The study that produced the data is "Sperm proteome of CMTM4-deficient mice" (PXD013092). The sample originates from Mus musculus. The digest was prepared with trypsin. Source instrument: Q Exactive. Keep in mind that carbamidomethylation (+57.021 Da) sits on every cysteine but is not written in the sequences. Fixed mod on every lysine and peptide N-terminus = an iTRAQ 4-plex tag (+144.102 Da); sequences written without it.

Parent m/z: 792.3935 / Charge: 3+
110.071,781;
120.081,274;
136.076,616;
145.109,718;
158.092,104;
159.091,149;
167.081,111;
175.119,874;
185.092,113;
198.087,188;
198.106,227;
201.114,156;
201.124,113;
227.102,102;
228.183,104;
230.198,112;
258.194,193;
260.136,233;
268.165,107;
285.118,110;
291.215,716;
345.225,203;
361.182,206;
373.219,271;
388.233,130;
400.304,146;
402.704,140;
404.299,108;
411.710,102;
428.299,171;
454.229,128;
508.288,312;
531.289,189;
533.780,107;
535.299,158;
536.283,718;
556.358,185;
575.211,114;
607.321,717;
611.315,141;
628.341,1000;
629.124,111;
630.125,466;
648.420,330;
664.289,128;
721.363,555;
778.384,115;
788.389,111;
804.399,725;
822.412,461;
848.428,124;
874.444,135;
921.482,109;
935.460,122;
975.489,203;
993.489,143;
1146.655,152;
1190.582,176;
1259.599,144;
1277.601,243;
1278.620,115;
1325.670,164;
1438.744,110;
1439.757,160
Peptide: DLYANTVLSGGTTM(+15.99)YPGIADR (50%) / DLYANTVLSGGTTM(+15.99)YPGLADR (50%)
Matched peaks (first sequence): imm(Y) 136.076; tag ion 145.109; y1-NH3+ 158.092; y1+ 175.119; int TV 201.124; b1+ 260.136; int PGI 268.165; a2+ 345.225; y3+ 361.182; b2+ 373.219; int PGIAD 454.229; a3+ 508.288; y5+ 531.289; b3+ 536.283; b4+ 607.321; y6-NH3+ 611.315; y6+ 628.341; b5+ 721.363; b6-H2O+ 804.399; b6+ 822.412; y8-CH4SO+ 874.444; b7+ 921.482; y9-CH4SO+ 975.489; y12-CH4SO+ 1190.582